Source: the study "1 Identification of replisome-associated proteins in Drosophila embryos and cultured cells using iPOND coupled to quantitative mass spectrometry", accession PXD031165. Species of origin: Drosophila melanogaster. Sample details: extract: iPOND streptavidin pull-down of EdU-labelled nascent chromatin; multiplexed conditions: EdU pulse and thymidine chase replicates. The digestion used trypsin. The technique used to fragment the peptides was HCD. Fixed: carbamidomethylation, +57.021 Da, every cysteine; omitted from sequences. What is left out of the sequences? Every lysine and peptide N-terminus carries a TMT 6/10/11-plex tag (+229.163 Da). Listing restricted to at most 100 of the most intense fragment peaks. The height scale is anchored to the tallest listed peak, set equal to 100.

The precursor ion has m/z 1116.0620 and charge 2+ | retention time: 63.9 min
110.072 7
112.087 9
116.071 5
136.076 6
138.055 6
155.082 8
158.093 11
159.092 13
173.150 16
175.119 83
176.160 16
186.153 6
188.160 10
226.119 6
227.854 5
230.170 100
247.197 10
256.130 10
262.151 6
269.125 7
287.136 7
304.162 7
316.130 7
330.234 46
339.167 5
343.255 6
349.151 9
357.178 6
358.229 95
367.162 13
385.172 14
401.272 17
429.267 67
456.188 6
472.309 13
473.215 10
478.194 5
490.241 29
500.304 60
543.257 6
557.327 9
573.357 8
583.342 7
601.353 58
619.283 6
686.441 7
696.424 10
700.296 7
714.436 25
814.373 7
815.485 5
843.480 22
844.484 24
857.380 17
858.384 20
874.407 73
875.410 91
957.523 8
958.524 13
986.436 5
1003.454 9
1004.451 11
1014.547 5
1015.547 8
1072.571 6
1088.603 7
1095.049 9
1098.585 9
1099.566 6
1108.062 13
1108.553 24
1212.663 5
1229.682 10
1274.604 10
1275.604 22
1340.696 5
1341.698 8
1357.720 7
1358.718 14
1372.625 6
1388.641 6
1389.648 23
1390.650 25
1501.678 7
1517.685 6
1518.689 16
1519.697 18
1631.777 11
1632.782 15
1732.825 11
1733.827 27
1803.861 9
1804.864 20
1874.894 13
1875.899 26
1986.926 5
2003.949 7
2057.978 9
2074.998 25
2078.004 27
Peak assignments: R-17 immonium (112.09); PG internal (155.08); y1-17 (158.09); W immonium (159.09); y1 (175.12); intact tag (230.17); PGT internal (256.13); y2-17 (287.14); y2 (304.16); EW internal (316.13); a1 (330.23); LEN-18 internal (339.17); LEN internal (357.18); b1 (358.23); EPGT internal (385.17); a2 (401.27); b2 (429.27); a3 (472.31); y3-17 (473.22); y3 (490.24); b3 (500.30); a4 (573.36); b4-18 (583.34); b4 (601.35); y4 (619.28); a5 (686.44); b5-18 (696.42); PGTEWE internal (700.30); b5 (714.44); a6 (815.49); b6 (843.48); b6 M+1 (844.48); y7-17 (857.38); y7 (874.41); b7 (957.52); y8 (1003.45); b8 (1014.55); y11 (1274.60); b11-17 (1340.70); b11-17 M+1 (1341.70); b11 (1357.72); y12 (1388.64); y13 (1517.69)
Possible peptides:
1. QAATLENGTIEPGTEWER (99%)
Formula: C93[13C]4H152N25[15N]O34
Monoisotopic mass: 2230.1069 Da
Precursor mass error: +1.1 ppm
Explained intensity: 56%
Bonds covered: 14 of 17
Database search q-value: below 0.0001
Organism: Drosophila melanogaster
Measured neutral mass: 2230.109 Da